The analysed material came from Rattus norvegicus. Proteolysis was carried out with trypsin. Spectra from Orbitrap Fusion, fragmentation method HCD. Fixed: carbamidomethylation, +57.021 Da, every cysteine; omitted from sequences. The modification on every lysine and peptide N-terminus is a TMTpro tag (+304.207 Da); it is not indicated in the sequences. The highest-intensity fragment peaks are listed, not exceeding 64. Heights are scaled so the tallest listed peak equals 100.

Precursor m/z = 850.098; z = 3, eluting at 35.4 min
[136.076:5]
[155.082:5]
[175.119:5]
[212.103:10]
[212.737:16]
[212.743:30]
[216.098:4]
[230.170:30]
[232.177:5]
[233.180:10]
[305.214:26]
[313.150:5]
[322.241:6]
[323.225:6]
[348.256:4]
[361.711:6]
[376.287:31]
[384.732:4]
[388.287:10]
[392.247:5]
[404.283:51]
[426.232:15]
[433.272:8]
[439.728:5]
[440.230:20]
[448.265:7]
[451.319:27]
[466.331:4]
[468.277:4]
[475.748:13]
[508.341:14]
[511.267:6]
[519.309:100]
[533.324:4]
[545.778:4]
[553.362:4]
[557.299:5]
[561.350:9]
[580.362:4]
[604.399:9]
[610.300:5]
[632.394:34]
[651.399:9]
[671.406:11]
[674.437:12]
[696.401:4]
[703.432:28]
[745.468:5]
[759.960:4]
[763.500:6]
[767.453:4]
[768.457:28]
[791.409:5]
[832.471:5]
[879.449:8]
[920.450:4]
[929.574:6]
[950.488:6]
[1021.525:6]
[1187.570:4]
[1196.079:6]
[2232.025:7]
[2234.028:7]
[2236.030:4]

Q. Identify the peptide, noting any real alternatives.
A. VEEEEERCQYLQAEK (confidence 99%)

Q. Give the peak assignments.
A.
* 136.076 = imm(Y)
* 305.214 = whole tag
* 376.287 = a1
* 404.283 = b1
* 451.319 = y1
* 533.324 = b2
* 580.362 = y2
* 651.399 = y3
* 791.409 = b4
* 879.449 = y11²⁺
* 920.450 = b5

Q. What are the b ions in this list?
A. b1, b2, b4 and b5.